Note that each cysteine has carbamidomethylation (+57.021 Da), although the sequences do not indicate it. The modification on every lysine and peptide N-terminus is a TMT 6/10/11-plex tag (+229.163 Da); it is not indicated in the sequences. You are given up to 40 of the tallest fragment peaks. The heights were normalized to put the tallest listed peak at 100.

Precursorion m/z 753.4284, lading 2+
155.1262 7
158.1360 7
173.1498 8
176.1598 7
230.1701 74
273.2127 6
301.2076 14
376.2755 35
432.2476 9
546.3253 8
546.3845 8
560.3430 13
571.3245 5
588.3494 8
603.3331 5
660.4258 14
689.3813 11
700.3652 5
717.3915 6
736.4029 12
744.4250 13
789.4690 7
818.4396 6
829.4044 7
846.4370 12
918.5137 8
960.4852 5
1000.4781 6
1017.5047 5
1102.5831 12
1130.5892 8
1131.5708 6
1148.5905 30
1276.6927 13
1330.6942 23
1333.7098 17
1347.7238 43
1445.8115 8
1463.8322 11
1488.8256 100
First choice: AMREENGLK
How sure: 0.99
Mods: only the fixed ones; Molecular formula: C58[13C]8H114N16[15N]2O19S; Theoretical neutral mass: 1504.8437 Da; Share of listed intensity explained: 44%; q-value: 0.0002; Protein match: Glutamine synthetase (GLUL, P15104); Residues: 260-268; Protein's organism: Homo sapiens; Neutral mass: 1504.842 Da
Identified fragments:
155.1262 7 (n/a)
158.1360 7 (n/a)
173.1498 8 (n/a)
176.1598 7 (n/a)
230.1701 74 (whole tag)
273.2127 6 (a1)
301.2076 14 (b1)
376.2755 35 (y1)
432.2476 9 (b2)
546.3253 8 (n/a)
546.3845 8 (y3)
560.3430 13 (n/a)
571.3245 5 (b3-NH3)
588.3494 8 (b3)
603.3331 5 (y8++)
660.4258 14 (y4)
689.3813 11 (n/a)
700.3652 5 (b4-NH3)
717.3915 6 (b4)
736.4029 12 (n/a)
744.4250 13 (prec-H2O++)
789.4690 7 (y5)
818.4396 6 (a5)
829.4044 7 (b5-NH3)
846.4370 12 (b5)
918.5137 8 (y6)
960.4852 5 (b6)
1000.4781 6 (b7-NH3)
1017.5047 5 (b7)
1102.5831 12 (n/a)
1130.5892 8 (b8)
1131.5708 6 (n/a)
1148.5905 30 (n/a)
1276.6927 13 (n/a)
1330.6942 23 (n/a)
1333.7098 17 (n/a)
1347.7238 43 (n/a)
1445.8115 8 (n/a)
1463.8322 11 (n/a)
1488.8256 100 (n/a)

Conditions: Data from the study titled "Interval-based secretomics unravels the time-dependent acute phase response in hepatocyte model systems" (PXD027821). The sample comes from Homo sapiens. Experimental condition: material: secretome (cell culture supernatant). Proteins were subjected to digestion with trypsin. What were the spectra measured on? Q Exactive.